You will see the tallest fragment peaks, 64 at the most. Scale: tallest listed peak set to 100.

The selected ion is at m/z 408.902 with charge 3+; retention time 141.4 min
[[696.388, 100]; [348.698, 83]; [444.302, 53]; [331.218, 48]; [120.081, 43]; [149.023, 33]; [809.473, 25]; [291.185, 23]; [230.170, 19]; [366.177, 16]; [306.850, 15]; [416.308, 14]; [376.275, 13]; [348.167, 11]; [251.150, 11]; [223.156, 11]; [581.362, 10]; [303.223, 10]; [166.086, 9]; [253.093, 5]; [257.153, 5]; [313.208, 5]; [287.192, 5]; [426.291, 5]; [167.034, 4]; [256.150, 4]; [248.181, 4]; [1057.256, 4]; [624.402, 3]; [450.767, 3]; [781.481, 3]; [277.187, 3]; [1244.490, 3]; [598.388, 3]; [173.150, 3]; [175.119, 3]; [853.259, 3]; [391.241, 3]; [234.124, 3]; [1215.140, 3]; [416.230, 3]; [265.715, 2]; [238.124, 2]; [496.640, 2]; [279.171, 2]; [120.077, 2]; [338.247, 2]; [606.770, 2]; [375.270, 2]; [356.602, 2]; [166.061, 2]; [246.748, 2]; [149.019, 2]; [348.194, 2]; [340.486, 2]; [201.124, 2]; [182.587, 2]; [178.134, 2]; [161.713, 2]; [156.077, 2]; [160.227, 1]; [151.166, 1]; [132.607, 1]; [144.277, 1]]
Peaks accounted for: y1+ +F at 166.09, y2+ +L at 279.17, y3+ +H at 416.23, b1+ +[TMT6plex]-T at 331.22, b2+ +I at 444.30, b3+ +H at 581.36, b3++ at 291.19, b4+ +D at 696.39, b4++ at 348.70, b5+ +L at 809.47, b2-H2O+ at 426.29, a1+ at 303.22, a2+ at 416.31, a5+ at 781.48, internal IH-CO at 223.16, internal IH at 251.15, internal HD at 253.09, internal IHD at 366.18, F immonium at 120.08, whole tag at 230.17
Best match: [TMT6plex]-TIHDLHLF
How sure: 0.99
Modifications: a TMT 6/10/11-plex tag on the N-terminus
Chemical formula: C55[13C]4H90N13[15N]O14
Calculated mass: 1223.6865 Da
Backbone bonds with an ion: 7 of 7
Protein match: Apolipoprotein B-100 (APOB, P04114)
Protein's organism: Homo sapiens
Observed mass: 1223.684 Da
Stretches of unproven order: none

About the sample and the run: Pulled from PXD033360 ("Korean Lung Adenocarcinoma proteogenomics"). The sample was prepared from Homo sapiens. Sample conditions: material: lung tissue; clinical group: never-smoker lung adenocarcinoma without EGFR or ALK alteration; extract: tryptic peptides, high-pH reversed-phase fraction, global proteome; fraction: 5. Digestion of the proteins employed trypsin. The measurements used Q Exactive as the mass spectrometer and HCD for fragmentation.